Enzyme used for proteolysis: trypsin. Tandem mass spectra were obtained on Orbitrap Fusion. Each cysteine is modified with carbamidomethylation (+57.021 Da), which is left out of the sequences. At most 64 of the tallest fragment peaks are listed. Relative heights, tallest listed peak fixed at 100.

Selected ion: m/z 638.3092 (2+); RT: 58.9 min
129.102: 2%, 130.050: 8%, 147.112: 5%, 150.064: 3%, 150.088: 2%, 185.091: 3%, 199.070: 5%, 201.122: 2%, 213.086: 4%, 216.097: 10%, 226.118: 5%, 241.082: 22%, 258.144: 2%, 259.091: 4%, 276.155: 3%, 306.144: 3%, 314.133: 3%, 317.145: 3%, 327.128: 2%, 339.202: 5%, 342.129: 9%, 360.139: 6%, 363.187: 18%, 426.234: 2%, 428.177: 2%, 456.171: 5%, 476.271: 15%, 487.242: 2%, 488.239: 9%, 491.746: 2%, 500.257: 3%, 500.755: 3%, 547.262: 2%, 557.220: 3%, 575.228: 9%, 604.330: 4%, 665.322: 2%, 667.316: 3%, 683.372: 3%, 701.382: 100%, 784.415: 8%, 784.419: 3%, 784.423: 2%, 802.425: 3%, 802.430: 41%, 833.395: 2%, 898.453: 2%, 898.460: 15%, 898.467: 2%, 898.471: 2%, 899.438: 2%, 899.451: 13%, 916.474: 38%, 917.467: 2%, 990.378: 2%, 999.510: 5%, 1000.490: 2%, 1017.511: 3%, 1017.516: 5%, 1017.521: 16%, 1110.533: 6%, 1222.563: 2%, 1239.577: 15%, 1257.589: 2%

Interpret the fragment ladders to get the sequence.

At charge 2+, a precursor m/z of 638.3092 gives a neutral mass of 1274.604 Da.

Here is the y series, read from the C-terminus and starting from water plus a proton (19.018):
y1 147.112: +128.094 = K
y2 276.155: +129.043 = E
y3 363.187: +87.032 = S
y4 476.271: +113.084 = L/I
y5 604.330: +128.059 = Q
y6 701.382: +97.052 = P
y7 802.430: +101.048 = T
y8 916.474: +114.044 = N
y9 1017.521: +101.047 = T
Step from the last y ion to MH+: 258.09 = a gap consistent with E + E

Stepping through the b ions from the N-terminus, beginning from a proton (1.007):
b1 130.050: +129.043 = a gap consistent with E
b2 259.091: +129.041 = E
b3 360.139: +101.048 = T
b5 575.228: +215.089 = a gap consistent with N + T, or Q + S

That gives [129.043]ETNTPQLSEK; these steps do not settle the rest. Read L as L or I.

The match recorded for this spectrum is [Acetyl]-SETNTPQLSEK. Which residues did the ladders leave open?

The gap of 129.043 is [Acetyl]-S, calculated 129.043.
Whole peptide: calculated 1274.599 Da, measured 1274.604.

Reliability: near certain, 99%
Assignments:
147.112 → y1
276.155 → y2
363.187 → y3
476.271 → y4
604.330 → y5
701.382 → y6
802.430 → y7
916.474 → y8
1017.521 → y9
130.050 → b1
259.091 → b2
360.139 → b3
575.228 → b5
129.102 → y1-H2O
258.144 → y2-H2O
683.372 → y6-H2O
784.419 → y7-H2O
898.460 → y8-H2O
899.451 → y8-NH3
999.510 → y9-H2O
1000.490 → y9-NH3
500.257 → y9-H2O 2+
500.755 → y9-NH3 2+
241.082 → b2-H2O
342.129 → b3-H2O
456.171 → b4-H2O
557.220 → b5-H2O
201.122 → int. LS
216.097 → int. TN
226.118 → int. PQ
317.145 → int. TNT
339.202 → int. PQL
426.234 → int. PQLS